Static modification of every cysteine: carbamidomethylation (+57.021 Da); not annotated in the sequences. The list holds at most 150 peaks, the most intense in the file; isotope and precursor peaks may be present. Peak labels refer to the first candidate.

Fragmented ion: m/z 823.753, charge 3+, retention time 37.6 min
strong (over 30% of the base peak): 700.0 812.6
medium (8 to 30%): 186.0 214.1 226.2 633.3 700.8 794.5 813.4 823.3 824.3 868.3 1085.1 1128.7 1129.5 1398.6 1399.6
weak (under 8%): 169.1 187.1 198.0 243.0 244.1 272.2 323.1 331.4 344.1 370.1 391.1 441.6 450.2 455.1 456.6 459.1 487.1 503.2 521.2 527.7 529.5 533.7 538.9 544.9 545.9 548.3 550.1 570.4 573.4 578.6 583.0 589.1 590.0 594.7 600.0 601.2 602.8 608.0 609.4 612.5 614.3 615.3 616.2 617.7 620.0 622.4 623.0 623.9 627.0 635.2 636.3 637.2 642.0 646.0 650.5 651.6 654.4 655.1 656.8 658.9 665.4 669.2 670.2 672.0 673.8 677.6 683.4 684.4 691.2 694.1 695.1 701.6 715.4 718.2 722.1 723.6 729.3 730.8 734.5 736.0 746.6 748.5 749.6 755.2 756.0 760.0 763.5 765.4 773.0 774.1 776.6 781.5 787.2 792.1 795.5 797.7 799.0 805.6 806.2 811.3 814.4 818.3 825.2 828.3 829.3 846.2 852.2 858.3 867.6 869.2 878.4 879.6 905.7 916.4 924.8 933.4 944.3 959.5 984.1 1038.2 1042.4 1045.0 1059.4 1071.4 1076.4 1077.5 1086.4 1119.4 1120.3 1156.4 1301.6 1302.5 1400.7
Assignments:
y2	244.1
y4	455.1
y8	878.4
y12	1301.6
y13	1398.6
y13²⁺	700.0
y15²⁺	812.6
y20²⁺	1085.1
y21²⁺	1128.7
b2	214.1
b5	503.2
b7	718.2
b8	846.2
b10	1071.4
b12²⁺	633.3
y2-H2O	226.2
a2	186.0
y8 M+1	879.6
y12 M+1	1302.5
y13 M+1	1399.6
Potential peptides:
1) NVSSDTNQPQPPQPTPKPTPNPK (0.90)
PTMs: none | Molecular formula: C106H169N31O37 | Monoisotopic mass: 2468.2296 Da | Matched intensity: 39% | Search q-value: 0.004 | Residues the ladder does not order: N1-V2, S4-D5, T6-N7, P9-Q10, Q13-T15, P16-T19, P20-N21, P22-K23

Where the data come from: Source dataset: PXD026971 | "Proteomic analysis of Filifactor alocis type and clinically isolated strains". The material is from Filifactor alocis. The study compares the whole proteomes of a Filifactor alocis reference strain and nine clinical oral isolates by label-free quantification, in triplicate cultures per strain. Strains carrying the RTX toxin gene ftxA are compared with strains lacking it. Conditions of this sample: material: cells; medium: fastidious anaerobe agar; time: 3 days; extract: tryptic digest (PreOmics iST). Enzyme used for proteolysis: trypsin. Spectra were acquired by HCD fragmentation; the instrument was Orbitrap Fusion. Fragment masses are of low resolution, good to about 0.5 m/z.